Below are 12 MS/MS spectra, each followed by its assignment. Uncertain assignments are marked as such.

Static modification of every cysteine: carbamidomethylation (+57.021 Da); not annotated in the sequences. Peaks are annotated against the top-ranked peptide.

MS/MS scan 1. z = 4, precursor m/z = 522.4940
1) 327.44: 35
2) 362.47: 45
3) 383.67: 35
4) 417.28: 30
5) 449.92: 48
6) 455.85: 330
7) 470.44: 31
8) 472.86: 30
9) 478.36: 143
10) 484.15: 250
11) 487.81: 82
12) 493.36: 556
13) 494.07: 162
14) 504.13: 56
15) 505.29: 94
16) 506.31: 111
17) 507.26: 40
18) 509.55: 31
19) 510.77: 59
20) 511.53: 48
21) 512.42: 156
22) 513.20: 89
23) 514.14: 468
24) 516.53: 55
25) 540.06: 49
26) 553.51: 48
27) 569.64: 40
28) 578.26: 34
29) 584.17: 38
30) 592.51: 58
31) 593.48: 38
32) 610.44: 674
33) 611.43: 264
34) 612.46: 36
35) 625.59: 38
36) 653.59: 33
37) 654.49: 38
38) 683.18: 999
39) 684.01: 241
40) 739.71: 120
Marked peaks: 553.51: y4 | 610.44: y5 +G | 505.29: y9^2 | 478.36: b4 | 625.59: b12^2 | 683.18: b13^2 +D | 455.85: b13^3 | 739.71: b14^2 +L | 493.36: b14^3 | 512.42: b15^3 +G | 611.43: y5 iso1
Rank 1: KHDPTQADGQGNDLGSQYR (0.50); alternatively KHDPTQADGQGNDIGSQYR (0.50)

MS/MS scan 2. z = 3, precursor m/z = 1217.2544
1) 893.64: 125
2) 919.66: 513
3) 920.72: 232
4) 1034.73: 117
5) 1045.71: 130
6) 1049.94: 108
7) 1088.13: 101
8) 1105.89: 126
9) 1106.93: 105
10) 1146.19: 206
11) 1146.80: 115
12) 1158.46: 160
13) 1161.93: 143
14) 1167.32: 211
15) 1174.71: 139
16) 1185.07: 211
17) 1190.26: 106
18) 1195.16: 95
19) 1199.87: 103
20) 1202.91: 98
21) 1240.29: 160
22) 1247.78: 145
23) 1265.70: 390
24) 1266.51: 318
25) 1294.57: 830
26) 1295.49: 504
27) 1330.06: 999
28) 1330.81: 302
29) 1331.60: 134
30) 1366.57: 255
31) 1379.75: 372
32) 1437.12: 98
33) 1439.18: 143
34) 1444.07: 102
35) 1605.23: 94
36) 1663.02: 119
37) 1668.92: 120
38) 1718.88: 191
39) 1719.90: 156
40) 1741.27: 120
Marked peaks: 919.66: y9 | 1034.73: y10 +D | 1105.89: y11 +A | 1247.78: y13 +AA | 1265.70: y25^2 | 1294.57: y26^2 +G | 1330.06: y27^2 +A | 1437.12: y29^2 +DV | 1146.19: y34^3 | 893.64: b8 | 1366.57: b27^2 | 1045.71: b10-H2O | 1199.87: b12-H2O | 920.72: y9 iso1 | 1106.93: y11 iso1
Rank 1: TILDGDYDVAGPFNYGSGHINPVAAADPGLVYDAGK (0.90)
Bonds covered: 10 of 35

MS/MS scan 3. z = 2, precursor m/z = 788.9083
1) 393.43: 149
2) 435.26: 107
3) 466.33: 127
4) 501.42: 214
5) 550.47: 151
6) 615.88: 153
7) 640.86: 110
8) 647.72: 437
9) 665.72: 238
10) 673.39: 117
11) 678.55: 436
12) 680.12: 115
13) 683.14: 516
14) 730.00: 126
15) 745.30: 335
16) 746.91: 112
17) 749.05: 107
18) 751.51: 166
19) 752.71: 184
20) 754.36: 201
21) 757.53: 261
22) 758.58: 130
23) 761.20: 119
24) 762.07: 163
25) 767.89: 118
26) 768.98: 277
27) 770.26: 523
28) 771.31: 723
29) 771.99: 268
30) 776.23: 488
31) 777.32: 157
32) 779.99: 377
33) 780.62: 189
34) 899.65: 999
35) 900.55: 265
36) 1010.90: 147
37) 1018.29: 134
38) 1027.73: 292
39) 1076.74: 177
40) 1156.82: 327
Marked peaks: 501.42: y5 | 673.39: y7 +GD | 899.65: y9 +PE | 1027.73: y10 +Q | 1156.82: y11 +E | 647.72: y12^2 +H | 683.14: y13^2 +A | 550.47: b5 | 678.55: b6 +Q | 1076.74: b10 | 757.53: b7-H2O | 393.43: a4 | 779.99: precursor-H2O^2 | 900.55: y9 iso1
Rank 1: IVAHEQPEGDGAVVR (0.99)
Bonds covered: 7 of 14

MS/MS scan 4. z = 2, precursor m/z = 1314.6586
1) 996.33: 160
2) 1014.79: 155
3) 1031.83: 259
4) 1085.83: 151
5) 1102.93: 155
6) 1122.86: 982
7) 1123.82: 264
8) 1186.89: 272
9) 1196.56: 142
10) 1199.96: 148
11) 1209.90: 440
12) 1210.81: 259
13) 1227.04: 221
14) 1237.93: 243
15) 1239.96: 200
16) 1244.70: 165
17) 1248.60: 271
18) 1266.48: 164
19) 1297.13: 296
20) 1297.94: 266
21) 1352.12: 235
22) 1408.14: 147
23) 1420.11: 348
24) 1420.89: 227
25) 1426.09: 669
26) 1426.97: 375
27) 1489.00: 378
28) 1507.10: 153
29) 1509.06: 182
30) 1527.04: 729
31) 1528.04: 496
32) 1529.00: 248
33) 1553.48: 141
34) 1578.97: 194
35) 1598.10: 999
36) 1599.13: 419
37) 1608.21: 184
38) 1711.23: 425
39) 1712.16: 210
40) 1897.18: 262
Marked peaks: 1122.86: y10 | 1209.90: y11 +S | 1426.09: y13 +DT | 1527.04: y14 +T | 1598.10: y15 +A | 1711.23: y16 +L | 1897.18: y17 +W | 1031.83: b8 | 1102.93: b9 +A | 1420.11: b12 +TDT | 1507.10: b13 +S | 1509.06: y14-H2O | 1014.79: b8-NH3 | 1085.83: b9-NH3 | 1186.89: b10-NH3 | 1489.00: b13-H2O | 1123.82: y10 iso1 | 1210.81: y11 iso1 | 1426.97: y13 iso1 | 1528.04: y14 iso1 | 1599.13: y15 iso1 | 1712.16: y16 iso1
Rank 1: LFTIEQWLATDTSPYELSATVDK (0.90)
Bonds covered: 7 of 22

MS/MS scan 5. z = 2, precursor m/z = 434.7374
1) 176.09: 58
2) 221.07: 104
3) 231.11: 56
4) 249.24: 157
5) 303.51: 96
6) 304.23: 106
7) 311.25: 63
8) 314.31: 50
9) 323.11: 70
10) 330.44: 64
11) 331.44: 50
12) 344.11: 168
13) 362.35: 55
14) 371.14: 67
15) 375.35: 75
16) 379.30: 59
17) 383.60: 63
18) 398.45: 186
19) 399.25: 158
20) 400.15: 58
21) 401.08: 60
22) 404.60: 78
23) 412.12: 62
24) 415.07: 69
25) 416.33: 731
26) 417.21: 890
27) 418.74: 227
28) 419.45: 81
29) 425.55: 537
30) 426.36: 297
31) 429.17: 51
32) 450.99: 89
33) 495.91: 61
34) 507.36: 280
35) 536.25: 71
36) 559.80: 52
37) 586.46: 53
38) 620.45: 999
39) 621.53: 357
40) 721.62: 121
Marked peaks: 303.51: y3 +GAR | 507.36: y5 +GF | 620.45: y6 +L | 721.62: y7 +T | 249.24: b2 +FT | 362.35: b3 +L | 419.45: b4 +G | 231.11: b2-H2O | 344.11: b3-H2O | 221.07: a2 | 425.55: precursor-H2O^2 | 621.53: y6 iso1
Rank 1: FTLGFGAR (0.98)
Bonds covered: 5 of 7

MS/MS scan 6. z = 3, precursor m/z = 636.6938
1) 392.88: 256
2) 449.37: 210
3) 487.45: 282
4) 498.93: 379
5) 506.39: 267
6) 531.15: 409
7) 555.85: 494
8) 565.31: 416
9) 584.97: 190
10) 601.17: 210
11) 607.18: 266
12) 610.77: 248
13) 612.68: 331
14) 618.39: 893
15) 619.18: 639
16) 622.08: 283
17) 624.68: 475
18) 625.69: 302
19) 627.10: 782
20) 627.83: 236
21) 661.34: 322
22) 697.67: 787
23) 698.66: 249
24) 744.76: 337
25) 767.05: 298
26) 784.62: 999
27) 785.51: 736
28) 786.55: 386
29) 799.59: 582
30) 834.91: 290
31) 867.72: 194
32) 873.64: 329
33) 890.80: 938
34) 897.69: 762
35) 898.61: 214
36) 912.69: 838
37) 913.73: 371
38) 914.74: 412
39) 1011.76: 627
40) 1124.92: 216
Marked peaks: 697.67: y7 | 784.62: y8 +S | 392.88: y8^2 | 897.69: y9 +L | 449.37: y9^2 | 498.93: y10^2 +V | 890.80: y17^2 | 799.59: b7 | 912.69: b8 +I | 1011.76: b9 +V | 506.39: b9^2 | 1124.92: b10 +L | 867.72: b17^2 | 698.66: y7 iso1 | 898.61: y9 iso1 | 913.73: b8 iso1
Rank 1: KLNTNDLIVLSGGHTLGR (0.90)
Bonds covered: 7 of 17

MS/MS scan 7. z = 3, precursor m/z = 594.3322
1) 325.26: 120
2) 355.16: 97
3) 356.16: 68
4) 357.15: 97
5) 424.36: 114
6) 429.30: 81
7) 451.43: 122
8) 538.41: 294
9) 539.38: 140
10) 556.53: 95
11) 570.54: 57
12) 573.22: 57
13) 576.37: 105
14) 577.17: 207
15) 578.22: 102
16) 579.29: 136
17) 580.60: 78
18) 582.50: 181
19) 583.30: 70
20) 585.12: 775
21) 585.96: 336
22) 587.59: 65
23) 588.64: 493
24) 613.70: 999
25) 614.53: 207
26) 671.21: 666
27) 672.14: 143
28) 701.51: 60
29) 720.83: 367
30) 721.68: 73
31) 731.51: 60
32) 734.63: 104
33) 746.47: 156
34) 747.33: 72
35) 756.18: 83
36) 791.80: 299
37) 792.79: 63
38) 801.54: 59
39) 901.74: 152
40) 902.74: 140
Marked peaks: 451.43: y9^2 | 613.70: y12^2 +PVK | 671.21: y13^2 +D | 720.83: y14^2 +V | 756.18: y15^2 +A | 791.80: y16^2 +A | 538.41: b6-H2O | 539.38: b6-H2O iso1
Rank 1: QAAAVDPVKPESVLSAAK (0.90)
Bonds covered: 6 of 17

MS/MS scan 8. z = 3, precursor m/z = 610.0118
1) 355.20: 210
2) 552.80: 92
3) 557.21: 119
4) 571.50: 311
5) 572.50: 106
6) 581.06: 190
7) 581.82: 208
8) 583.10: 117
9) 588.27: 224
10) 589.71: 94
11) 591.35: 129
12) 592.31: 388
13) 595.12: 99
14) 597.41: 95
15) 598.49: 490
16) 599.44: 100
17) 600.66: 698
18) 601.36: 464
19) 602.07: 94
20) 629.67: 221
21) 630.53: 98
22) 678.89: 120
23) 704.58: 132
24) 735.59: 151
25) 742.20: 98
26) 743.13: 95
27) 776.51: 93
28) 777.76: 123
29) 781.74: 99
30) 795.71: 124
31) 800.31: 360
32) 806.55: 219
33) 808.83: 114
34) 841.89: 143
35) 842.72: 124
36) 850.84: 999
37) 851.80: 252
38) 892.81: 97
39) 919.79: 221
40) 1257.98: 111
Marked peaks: 806.55: y6 | 919.79: y7 +L | 581.06: y9^2 +LQ | 1257.98: y10 +P | 629.67: y10^2 | 678.89: y11^2 +V | 735.59: y12^2 +I | 800.31: y13^2 +E | 850.84: y14^2 +T | 571.50: b5 | 781.74: b7 +PL | 777.76: b13^2 | 841.89: b14^2 or y14-H2O^2 | 572.50: b5 iso1
Rank 1: KTEIVPLQLDETWKK (0.99)
Bonds covered: 10 of 14

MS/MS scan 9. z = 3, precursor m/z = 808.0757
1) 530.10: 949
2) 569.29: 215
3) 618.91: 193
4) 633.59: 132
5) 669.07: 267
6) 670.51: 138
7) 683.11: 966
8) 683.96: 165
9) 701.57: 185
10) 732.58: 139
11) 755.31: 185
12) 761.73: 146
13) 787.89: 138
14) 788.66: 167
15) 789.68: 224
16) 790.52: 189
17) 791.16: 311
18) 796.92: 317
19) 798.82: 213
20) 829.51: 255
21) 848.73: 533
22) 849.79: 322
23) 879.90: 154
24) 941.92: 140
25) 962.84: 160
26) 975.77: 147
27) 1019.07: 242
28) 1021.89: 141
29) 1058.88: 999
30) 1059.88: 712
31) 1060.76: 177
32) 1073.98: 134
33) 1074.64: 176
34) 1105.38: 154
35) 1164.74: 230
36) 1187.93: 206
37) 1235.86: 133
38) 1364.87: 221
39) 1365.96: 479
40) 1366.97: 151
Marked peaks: 701.57: y7 | 848.73: y8 +F | 1058.88: y10 +PI | 530.10: y10^2 | 1187.93: y11 +E | 1164.74: b11 | 1235.86: b12 +A | 1364.87: b13 +E | 683.11: b13^2 | 1074.64: b20^2 | 849.79: y8 iso1 | 1059.88: y10 iso1
Rank 1: FDAMHAVTGAYAEPIFVDVLGAK (0.90)
Bonds covered: 6 of 22

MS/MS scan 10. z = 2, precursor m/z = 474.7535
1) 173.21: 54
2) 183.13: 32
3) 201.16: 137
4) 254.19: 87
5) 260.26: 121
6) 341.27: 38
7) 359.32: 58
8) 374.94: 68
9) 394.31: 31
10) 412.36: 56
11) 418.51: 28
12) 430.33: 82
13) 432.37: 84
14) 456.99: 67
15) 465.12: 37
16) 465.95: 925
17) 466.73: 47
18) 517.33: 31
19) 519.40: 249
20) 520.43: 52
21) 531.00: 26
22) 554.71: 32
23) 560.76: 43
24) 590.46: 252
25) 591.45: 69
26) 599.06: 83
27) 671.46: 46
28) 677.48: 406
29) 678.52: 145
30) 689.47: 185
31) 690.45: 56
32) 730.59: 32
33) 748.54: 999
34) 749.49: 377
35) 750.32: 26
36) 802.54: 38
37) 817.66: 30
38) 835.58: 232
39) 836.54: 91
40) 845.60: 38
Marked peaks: 432.37: y4 | 519.40: y5 +S | 590.46: y6 +A | 677.48: y7 +S | 748.54: y8 +A | 374.94: y8^2 | 835.58: y9 +S | 418.51: y9^2 | 201.16: b2 +LS | 359.32: b4 +AS | 430.33: b5 +A | 517.33: b6 +S | 689.47: b8 +GD | 802.54: b9 +I | 730.59: y8-H2O | 817.66: y9-H2O | 183.13: b2-H2O | 254.19: b3-H2O | 341.27: b4-H2O | 412.36: b5-H2O | 671.46: b8-H2O | 173.21: a2 | 260.26: y2 or y5^2 | 465.95: precursor-H2O^2 | 520.43: y5 iso1 | 591.45: y6 iso1 | 678.52: y7 iso1 | 690.45: b8 iso1 | 749.49: y8 iso1 | 836.54: y9 iso1
Rank 1: LSASASGDIK (0.99)
Bonds covered: 8 of 9

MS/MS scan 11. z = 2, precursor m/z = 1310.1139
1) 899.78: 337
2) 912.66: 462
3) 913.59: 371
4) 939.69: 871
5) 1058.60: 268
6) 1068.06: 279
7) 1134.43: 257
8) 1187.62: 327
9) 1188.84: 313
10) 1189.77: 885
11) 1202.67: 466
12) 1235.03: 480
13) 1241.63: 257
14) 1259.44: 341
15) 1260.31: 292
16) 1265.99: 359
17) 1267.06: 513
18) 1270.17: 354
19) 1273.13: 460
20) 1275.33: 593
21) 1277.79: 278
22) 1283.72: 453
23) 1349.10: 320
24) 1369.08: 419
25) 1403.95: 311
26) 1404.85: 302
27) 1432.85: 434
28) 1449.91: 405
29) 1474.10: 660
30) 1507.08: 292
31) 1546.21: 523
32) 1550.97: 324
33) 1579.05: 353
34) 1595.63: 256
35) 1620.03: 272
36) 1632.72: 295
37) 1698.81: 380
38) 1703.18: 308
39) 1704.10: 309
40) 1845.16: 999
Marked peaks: 912.66: y7 | 1474.10: y12 | 1703.18: y15 +SAA | 1579.05: b17 | 1704.10: y15 iso1
Rank 1: LDSSLASGDASAAATLFEESTSFWR (0.60)

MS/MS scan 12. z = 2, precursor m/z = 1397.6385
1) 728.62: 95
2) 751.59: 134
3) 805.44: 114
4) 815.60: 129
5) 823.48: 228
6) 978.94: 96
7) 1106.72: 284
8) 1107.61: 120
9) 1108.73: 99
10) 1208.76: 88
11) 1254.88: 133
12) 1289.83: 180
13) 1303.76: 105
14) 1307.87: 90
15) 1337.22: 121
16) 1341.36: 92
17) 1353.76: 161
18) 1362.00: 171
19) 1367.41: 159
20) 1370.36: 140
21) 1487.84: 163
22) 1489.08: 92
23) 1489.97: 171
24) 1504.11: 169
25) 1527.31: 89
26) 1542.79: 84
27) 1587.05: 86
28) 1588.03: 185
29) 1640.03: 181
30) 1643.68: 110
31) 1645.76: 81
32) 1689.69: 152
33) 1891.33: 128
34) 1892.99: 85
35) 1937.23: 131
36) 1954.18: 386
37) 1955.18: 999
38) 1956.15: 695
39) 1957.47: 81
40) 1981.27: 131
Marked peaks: 728.62: y6 | 815.60: y7 +S | 1106.72: y10 +GYA | 1487.84: y13 +SFF | 1587.05: y14 +V | 1954.18: y18 | 1208.76: b12 | 1307.87: b13 +V | 823.48: b8-H2O | 1289.83: b13-H2O | 1107.61: y10 iso1
Rank 1: SGTFFETAPGNVVSFFGYASPSSYM[+15.9949]K (0.90)
Bonds covered: 6 of 25

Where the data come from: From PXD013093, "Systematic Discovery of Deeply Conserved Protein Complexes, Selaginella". Organism(s): Selaginella moellendorffii. Protease: trypsin. Spectra from Orbitrap Fusion Lumos. Expect fragment mass errors of up to 0.5 m/z.